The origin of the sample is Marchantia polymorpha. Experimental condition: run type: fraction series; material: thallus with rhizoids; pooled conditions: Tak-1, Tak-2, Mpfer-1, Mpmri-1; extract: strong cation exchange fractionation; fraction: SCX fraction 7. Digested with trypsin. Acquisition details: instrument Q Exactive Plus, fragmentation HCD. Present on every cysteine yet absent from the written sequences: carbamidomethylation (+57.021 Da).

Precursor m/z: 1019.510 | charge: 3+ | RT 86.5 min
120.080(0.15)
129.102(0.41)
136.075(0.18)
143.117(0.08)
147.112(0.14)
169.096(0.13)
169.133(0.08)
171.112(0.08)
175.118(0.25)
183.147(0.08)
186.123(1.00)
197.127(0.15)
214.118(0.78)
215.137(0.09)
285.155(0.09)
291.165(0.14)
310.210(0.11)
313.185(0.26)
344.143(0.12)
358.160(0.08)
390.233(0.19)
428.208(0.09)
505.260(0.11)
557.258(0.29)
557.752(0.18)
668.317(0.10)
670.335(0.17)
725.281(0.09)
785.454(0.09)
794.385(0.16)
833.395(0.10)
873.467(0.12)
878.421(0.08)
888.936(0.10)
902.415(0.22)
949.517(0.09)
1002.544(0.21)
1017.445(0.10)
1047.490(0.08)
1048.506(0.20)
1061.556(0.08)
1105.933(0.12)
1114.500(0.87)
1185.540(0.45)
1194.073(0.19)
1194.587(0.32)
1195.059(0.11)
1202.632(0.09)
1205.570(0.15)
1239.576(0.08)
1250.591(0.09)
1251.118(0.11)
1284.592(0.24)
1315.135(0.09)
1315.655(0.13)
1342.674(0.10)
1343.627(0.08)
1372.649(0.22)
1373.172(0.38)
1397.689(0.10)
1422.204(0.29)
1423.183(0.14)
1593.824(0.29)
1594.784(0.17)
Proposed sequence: NVVDEIYQGDTTKPVIVAPDSFYDVGSK
Confidence: 99%
PTMs: none
Formula: C137H210N32O47
Matched intensity: 70%
Bond coverage: 19 of 27
Protein match: Beta-glucuronidase C-terminal domain-containing protein (AXG93_763s1230, A0A176WPR6)
Precursor neutral mass: 3055.508 Da
Stretches of unproven order: N1-V2, G9-K13, P14-V15, S21-F22, G26-S27
Assigned peaks:
mz,ion
186.123,a2
1114.500,y10
214.118,b2
1185.540,y11
129.102,y1-H2O
1593.824,y15
1422.204,y26^2
557.258,b5
313.185,b3
1284.592,y12
1372.649,y25^2
902.415,y8
1048.506,y20^2
1194.073,y22^2
390.233,y4
557.752,y10^2
136.075,imm Y
670.335,b6
197.127,int(PV)
120.080,imm F
147.112,y1
291.165,y3
169.096,int(AP)
344.143,int(VDE)
505.260,y5
310.210,int(PVI)
833.395,b7
668.317,y6
1397.689,y13
1017.445,y9
428.208,b4
1315.135,y24^2
171.112,int(VA)
878.421,b16-NH3^2
169.133,int(PV-CO)
143.117,int(VA-CO)
358.160,int(DEI)